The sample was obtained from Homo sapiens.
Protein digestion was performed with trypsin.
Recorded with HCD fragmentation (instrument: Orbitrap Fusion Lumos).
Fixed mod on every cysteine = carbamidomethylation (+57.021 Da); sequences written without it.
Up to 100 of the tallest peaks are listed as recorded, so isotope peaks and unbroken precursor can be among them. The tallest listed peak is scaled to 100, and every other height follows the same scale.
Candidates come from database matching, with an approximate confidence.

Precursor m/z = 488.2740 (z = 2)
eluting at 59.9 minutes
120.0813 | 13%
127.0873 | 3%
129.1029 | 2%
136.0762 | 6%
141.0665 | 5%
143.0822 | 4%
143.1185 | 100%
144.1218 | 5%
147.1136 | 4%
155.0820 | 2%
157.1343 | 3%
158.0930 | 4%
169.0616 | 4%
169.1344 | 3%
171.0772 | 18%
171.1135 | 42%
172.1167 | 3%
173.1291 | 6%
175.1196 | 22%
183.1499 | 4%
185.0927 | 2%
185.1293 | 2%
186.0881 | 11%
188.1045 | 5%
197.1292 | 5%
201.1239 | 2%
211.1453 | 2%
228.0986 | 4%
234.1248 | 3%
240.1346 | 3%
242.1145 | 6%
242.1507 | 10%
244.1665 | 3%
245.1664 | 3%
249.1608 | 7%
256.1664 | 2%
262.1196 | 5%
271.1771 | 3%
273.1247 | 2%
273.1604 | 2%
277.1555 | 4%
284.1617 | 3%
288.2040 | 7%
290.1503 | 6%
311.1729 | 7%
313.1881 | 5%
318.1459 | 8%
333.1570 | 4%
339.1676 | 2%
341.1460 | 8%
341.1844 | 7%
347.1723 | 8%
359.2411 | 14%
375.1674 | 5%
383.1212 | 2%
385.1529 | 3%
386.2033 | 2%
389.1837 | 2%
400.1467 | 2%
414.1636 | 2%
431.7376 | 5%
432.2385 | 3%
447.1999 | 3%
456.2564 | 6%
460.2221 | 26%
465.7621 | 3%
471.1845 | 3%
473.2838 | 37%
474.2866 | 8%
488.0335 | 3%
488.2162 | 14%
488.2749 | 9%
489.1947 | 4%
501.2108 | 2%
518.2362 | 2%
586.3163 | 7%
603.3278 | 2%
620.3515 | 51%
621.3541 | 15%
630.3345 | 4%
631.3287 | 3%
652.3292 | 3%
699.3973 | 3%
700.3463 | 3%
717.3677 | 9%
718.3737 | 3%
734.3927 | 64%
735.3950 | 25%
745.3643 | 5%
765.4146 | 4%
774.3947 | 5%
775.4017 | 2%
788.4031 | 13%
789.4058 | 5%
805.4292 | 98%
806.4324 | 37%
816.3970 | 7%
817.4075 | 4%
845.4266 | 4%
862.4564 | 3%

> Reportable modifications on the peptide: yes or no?
No.

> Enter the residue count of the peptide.
Residues: 9.

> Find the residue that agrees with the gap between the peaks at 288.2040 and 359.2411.
A gap of 71.0371 fits alanine (A), residue mass 71.0371.

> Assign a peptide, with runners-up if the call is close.
GLANFNAIR
Match probability: 0.99

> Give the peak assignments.
y1 +R at 175.1196; y2 +I at 288.2040; y3 +A at 359.2411; y4 +N at 473.2838; y5 +F at 620.3515; y6 +N at 734.3927; y7 +A at 805.4292; b2 +GL at 171.1135; b3 +A at 242.1507; y1-NH3 at 158.0930; y2-NH3 at 271.1771; y4-NH3 at 456.2564; y5-NH3 at 603.3278; y6-NH3 at 717.3677; y7-NH3 at 788.4031; b4-NH3 at 339.1676; a2 at 143.1185; p++ at 488.2749; internal LA-CO at 157.1343; internal LA at 185.1293; internal AN at 186.0881; internal NF-CO at 234.1248; internal NF at 262.1196; internal ANF at 333.1570; internal ANFN at 447.1999; F immonium at 120.0813; a2 13C at 144.1218; b2 13C at 172.1167; y4 13C at 474.2866; y5 13C at 621.3541; y6-NH3 13C at 718.3737; y6 13C at 735.3950; y7-NH3 13C at 789.4058; y7 13C at 806.4324